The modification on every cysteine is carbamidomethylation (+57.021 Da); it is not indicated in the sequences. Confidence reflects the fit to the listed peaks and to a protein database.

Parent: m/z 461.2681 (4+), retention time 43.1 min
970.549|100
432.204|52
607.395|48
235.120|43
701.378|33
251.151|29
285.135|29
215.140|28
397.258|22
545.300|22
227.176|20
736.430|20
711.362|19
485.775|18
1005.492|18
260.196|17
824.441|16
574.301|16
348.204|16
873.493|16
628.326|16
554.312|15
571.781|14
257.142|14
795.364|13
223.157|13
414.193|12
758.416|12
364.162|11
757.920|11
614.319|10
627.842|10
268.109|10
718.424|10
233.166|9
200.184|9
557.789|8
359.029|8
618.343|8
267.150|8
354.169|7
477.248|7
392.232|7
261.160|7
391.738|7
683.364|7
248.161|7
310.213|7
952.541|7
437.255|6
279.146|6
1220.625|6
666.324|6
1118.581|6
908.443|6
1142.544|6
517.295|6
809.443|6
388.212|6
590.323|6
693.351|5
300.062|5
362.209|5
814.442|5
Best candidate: LLTLFFHPHEPIHIK
Reliability: high
Modifications: none
Error: +4.4 ppm
Bonds covered: 11 of 14
Precursor neutral mass: 1841.043 Da
Residues whose order the peaks leave open: P11-I12, I14-K15
Peak labels:
215.140: internal LT
223.157: internal IH-CO
227.176: b2
233.166: internal LF-CO
235.120: internal HP
251.151: internal IH
257.142: internal FH-CO
260.196: y2
261.160: internal LF
285.135: internal FH
310.213: b3-H2O
348.204: internal PIH
362.209: internal TLF
364.162: internal PHE
397.258: y3
432.204: internal FFH
437.255: y7(2+)
477.248: internal HEPI
485.775: y8(2+)
545.300: y9-H2O(2+)
554.312: y9(2+)
574.301: internal PHEPI
607.395: y5
618.343: b10(2+)
627.842: y10(2+)
701.378: y11(2+)
711.362: internal PHEPIH
718.424: y6-H2O
736.430: y6
757.920: y12(2+)
758.416: y12(2+) M+1
873.493: y7
952.541: y8-H2O
970.549: y8

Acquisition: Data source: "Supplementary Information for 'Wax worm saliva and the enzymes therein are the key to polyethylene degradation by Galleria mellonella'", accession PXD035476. Sample: Galleria mellonella. The study asks whether wax worm (Galleria mellonella larva) saliva and its enzymes oxidize and depolymerize polyethylene. Saliva proteins were profiled by shotgun proteomics, and fractions from size exclusion and ion exchange chromatography were analysed to narrow down candidate oxidases. Sample conditions: material: saliva; time: larva; medium: beeswax. The sample was digested using trypsin. The spectra were recorded on Q Exactive HF.